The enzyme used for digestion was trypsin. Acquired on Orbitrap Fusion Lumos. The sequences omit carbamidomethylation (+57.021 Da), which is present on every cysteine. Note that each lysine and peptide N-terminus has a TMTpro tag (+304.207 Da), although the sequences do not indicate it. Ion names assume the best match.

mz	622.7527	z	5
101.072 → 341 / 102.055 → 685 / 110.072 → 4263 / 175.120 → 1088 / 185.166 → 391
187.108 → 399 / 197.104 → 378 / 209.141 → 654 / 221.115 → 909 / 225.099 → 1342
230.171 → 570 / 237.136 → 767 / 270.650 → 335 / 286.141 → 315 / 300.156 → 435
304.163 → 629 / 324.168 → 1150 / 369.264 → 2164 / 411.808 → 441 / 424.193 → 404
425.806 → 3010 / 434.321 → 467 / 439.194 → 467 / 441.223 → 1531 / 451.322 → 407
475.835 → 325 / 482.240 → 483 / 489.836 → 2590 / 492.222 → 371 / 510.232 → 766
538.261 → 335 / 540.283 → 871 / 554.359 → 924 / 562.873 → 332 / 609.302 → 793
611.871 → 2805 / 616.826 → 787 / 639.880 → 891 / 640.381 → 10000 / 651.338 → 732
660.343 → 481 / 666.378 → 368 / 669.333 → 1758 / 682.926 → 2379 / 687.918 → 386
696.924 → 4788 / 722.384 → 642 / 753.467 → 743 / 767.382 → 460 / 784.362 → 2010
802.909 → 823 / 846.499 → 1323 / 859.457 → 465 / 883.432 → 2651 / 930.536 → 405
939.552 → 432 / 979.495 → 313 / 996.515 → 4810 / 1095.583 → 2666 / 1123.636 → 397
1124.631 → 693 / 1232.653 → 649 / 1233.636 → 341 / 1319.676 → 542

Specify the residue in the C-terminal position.
R, that is, arginine.

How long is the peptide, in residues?
Number of residues: 22.

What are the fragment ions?
ion	m/z
imm. Q	101.07
imm. E	102.06
imm. H	110.07
y1	175.12
int. VS	187.11
int. SH-CO	197.10
int. HV-CO	209.14
y3++	221.12
int. SH	225.10
int. HV	237.14
y4++	270.65
int. DGL	286.14
int. LAD	300.16
y2	304.16
int. VSH	324.17
b1++	369.26
y3-NH3	424.19
b2++	425.81
int. DVSH	439.19
y3	441.22
b3++	489.84
b4++	554.36
b5++	611.87
y10++	616.83
b6++	640.38
y11-H2O++	651.34
y11++	660.34
y5	669.33
b7-H2O++	687.92
b7++	696.92
b8++	753.47
y6	784.36
y14++	802.91
b10++	846.50
y15++	859.46
y7	883.43
b12-H2O++	930.54
b12++	939.55
y8-NH3	979.50
y8	996.52
y9	1095.58
y10	1232.65
y11	1319.68

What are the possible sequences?
  KLQEDGLLADVSHVIVDEVHER (99%)

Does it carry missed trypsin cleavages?
Total missed: 1 (after K1).

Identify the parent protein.
ATP-dependent RNA helicase DHX29 (Dhx29, Q6PGC1), residues 685 to 706.